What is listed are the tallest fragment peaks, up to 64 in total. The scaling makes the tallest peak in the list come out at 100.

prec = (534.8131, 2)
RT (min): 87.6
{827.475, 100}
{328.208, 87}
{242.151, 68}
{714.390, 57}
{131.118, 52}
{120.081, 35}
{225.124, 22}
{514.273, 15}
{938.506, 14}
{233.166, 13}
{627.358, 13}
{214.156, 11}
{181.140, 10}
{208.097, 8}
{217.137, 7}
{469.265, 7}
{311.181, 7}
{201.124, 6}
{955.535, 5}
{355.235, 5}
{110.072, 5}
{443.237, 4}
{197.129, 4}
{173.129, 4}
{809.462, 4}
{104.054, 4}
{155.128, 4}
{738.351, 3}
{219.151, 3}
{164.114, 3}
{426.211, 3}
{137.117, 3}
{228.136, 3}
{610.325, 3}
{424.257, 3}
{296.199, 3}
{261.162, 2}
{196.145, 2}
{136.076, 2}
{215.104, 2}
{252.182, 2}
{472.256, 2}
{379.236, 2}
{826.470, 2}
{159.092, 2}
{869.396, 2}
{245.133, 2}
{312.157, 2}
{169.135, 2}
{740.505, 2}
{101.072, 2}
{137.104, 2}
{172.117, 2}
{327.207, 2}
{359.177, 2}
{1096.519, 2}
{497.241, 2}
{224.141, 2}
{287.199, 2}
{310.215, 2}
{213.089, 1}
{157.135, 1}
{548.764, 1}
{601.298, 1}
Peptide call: LQLSLADFR[Label:13C(6)], near certain, 99%
Modified residues: a heavy SILAC label on R9
Molecular formula: C42[13C]6H79N13O14
Monoisotopic mass: 1067.6071 Da
Precursor error: +4.3 ppm
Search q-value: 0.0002
Protein match: Pescadillo homolog (PES1, O00541)
Residues: 27-35
Protein's organism: Homo sapiens
Precursor neutral mass: 1067.612 Da
Stretches of unproven order: none
What each peak is:
{827.475, 100} y7
{328.208, 87} y2
{242.151, 68} b2
{714.390, 57} y6
{131.118, 52} unknown
{120.081, 35} imm F
{225.124, 22} b2-NH3
{514.273, 15} y4
{938.506, 14} y8-NH3
{233.166, 13} unknown
{627.358, 13} y5
{214.156, 11} a2
{181.140, 10} y1
{208.097, 8} unknown
{217.137, 7} unknown
{469.265, 7} y8-H2O²⁺
{311.181, 7} y2-NH3
{201.124, 6} int LS
{955.535, 5} y8
{355.235, 5} b3
{110.072, 5} unknown
{443.237, 4} y3
{197.129, 4} unknown
{173.129, 4} int LS-CO
{809.462, 4} y7-H2O
{104.054, 4} unknown
{155.128, 4} unknown
{738.351, 3} unknown
{219.151, 3} unknown
{164.114, 3} y1-NH3
{426.211, 3} y3-NH3
{137.117, 3} unknown
{228.136, 3} unknown
{610.325, 3} unknown
{424.257, 3} b4-H2O
{296.199, 3} unknown
{261.162, 2} unknown
{196.145, 2} unknown
{136.076, 2} unknown
{215.104, 2} unknown
{252.182, 2} unknown
{472.256, 2} unknown
{379.236, 2} unknown
{826.470, 2} unknown
{159.092, 2} unknown
{869.396, 2} unknown
{245.133, 2} unknown
{312.157, 2} unknown
{169.135, 2} unknown
{740.505, 2} unknown
{101.072, 2} imm Q
{137.104, 2} unknown
{172.117, 2} unknown
{327.207, 2} unknown
{359.177, 2} unknown
{1096.519, 2} unknown
{497.241, 2} unknown
{224.141, 2} b2-H2O
{287.199, 2} unknown
{310.215, 2} unknown
{213.089, 1} unknown
{157.135, 1} unknown
{548.764, 1} unknown
{601.298, 1} unknown

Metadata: Source organism: Homo sapiens. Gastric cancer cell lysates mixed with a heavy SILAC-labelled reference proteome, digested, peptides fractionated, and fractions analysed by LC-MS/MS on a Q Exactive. Proteins were cut into peptides with trypsin. Instrument used: Q Exactive. Fragmentation used: HCD.